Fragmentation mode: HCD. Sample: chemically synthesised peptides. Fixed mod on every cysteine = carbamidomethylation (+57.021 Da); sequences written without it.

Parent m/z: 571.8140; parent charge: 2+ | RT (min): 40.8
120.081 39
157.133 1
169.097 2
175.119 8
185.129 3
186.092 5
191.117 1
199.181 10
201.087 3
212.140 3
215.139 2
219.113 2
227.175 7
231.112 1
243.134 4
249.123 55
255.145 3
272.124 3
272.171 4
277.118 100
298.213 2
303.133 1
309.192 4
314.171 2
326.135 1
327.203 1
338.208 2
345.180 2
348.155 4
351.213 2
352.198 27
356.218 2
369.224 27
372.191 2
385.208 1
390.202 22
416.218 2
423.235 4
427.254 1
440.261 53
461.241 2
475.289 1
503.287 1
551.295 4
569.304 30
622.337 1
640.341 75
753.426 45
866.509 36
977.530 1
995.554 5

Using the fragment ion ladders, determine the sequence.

The neutral mass is 1141.613 Da for the 2+ precursor at m/z 571.8140.

For the y series, read from the C-terminus and start from water plus a proton (19.018):
y1 175.119: +156.101 = R
y2 272.171: +97.052 = P
y3 369.224: +97.053 = P
y4 440.261: +71.037 = A
y5 569.304: +129.043 = E
y6 640.341: +71.037 = A
y7 753.426: +113.085 = L/I
y8 866.509: +113.083 = L/I
y9 995.554: +129.045 = E
From the last y ion to the whole peptide (MH+): 147.07 = F

Start at 1.007 (a proton) and follow the b series from the N-terminus:
b2 277.118: +276.111 = possibly E + F (order not shown)
b3 390.202: +113.084 = L/I
b4 503.287: +113.085 = L/I

The matched peptide reads FELLAEAPPR and has a calculated mass of 1141.613 Da. The steps do not tell L from I, so the letters chosen there are not shown by the ladders.

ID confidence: near certain
Fragment assignments:
* 175.119 = y1
* 272.171 = y2
* 369.224 = y3
* 440.261 = y4
* 569.304 = y5
* 640.341 = y6
* 753.426 = y7
* 866.509 = y8
* 995.554 = y9
* 277.118 = b2
* 390.202 = b3
* 503.287 = b4
* 255.145 = y2-NH3
* 351.213 = y3-H2O
* 352.198 = y3-NH3
* 423.235 = y4-NH3
* 551.295 = y5-H2O
* 622.337 = y6-H2O
* 372.191 = b3-H2O
* 249.123 = a2
* 475.289 = a4
* 157.133 = int LA-CO
* 169.097 = int AP
* 185.129 = int LA
* 199.181 = int LL-CO
* 201.087 = int AE
* 215.139 = int EL-CO
* 227.175 = int LL
* 243.134 = int EL
* 272.124 = int AEA
* 298.213 = int LLA
* 314.171 = int LAE
* 338.208 = int ELL-H2O
* 356.218 = int ELL
* 385.208 = int LAEA
* 427.254 = int ELLA
* 120.081 = immonium F